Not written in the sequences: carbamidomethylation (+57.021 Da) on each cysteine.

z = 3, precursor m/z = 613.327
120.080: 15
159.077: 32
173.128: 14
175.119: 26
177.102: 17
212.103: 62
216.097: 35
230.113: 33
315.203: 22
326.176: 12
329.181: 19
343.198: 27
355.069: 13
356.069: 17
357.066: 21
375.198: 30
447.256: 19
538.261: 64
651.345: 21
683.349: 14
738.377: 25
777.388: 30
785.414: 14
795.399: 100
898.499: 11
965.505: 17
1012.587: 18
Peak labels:
- 175.119: y1 +R
- 375.198: y3 +AE
- 538.261: y4 +Y
- 651.345: y5 +I
- 326.176: y5^2
- 738.377: y6 +S
- 795.399: y7 +G
- 965.505: y9 +GI
- 159.077: b2 +GT
- 230.113: b3 +A
- 343.198: b4 +L
- 777.388: y7-H2O
- 212.103: b3-H2O
- 315.203: a4
- 216.097: internal-GAS
- 329.181: internal-TGIG
Match: GTALITGASTGIGSIYAER
ID confidence: almost certain, 99%
Formula: C79H132N22O28 | Monoisotopic mass: 1836.9581 Da | Cleavages seen: 10 of 18 | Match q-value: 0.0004 | Neutral mass: 1836.959 Da

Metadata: Proteins were cut into peptides with trypsin. Instrument for these spectra: Orbitrap Astral.